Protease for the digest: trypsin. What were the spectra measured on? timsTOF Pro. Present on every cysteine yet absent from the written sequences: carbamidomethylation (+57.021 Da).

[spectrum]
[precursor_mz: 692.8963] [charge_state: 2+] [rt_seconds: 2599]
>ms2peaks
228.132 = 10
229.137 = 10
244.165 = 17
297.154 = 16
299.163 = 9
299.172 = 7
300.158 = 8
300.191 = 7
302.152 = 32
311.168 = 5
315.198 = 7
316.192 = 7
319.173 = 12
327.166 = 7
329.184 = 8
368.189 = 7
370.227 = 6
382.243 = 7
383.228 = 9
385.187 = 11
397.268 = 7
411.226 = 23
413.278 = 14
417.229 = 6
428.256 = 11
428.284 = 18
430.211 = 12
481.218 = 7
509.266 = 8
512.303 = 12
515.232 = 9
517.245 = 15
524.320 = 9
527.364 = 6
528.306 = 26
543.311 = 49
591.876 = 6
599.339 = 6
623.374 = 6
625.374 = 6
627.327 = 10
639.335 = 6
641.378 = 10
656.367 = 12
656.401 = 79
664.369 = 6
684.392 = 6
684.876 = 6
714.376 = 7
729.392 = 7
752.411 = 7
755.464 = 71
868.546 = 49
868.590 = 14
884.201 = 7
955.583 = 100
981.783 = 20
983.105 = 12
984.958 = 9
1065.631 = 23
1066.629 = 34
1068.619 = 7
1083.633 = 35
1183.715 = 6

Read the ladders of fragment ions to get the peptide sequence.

Precursor at m/z 692.8963 and 2+, hence neutral mass 1383.778 Da.

The y ions, taken from the C-terminus, build up from water plus a proton (19.018):
y2 244.165: +225.147 = a mass that would fit K + P
y3 315.198: +71.033 = A
y4 428.284: +113.086 = L/I
y5 543.311: +115.027 = D
y6 656.401: +113.090 = L/I
y7 755.464: +99.063 = V
y8 868.546: +113.082 = L/I
y9 955.583: +87.037 = S
y10 1083.633: +128.050 = Q
Taking the last y ion from MH+ leaves 301.15 = an unread stretch

Reading the b ions from the N-terminus, with a proton (1.007) as the start:
b 302.152: +301.145 = an unread stretch
b 430.211: +128.059 = Q
b 517.245: +87.034 = S
b 729.392: +212.147 = a mass that would fit L/I + V

From these steps alone: [301.145 Da]QSLVLDLA[225.147 Da]. L stands for leucine or isoleucine, which have the same mass.

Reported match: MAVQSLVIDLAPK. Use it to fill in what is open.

MAV weighs 301.146, for the gap of 301.145.
PK weighs 225.148, for the gap of 225.147.
Its calculated mass is 1383.780 Da, and the precursor gives 1383.778.

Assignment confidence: 0.99
Annotated peaks: int(VQ) 228.132 | y(2) 244.165 | int(AVQ) 299.172 | int(SLV) 300.191 | b(3) 302.152 | y(3) 315.198 | int(SLVI) 413.278 | y(4) 428.284 | b(4) 430.211 | b(5) 517.245 | y(5) 543.311 | y(6) 656.401 | prec-NH3^2 684.392 | b(7) 729.392 | y(7) 755.464 | y(8) 868.546 | y(9) 955.583 | y(10)-H2O 1065.631 | y(10)-NH3 1066.629 | y(10) 1083.633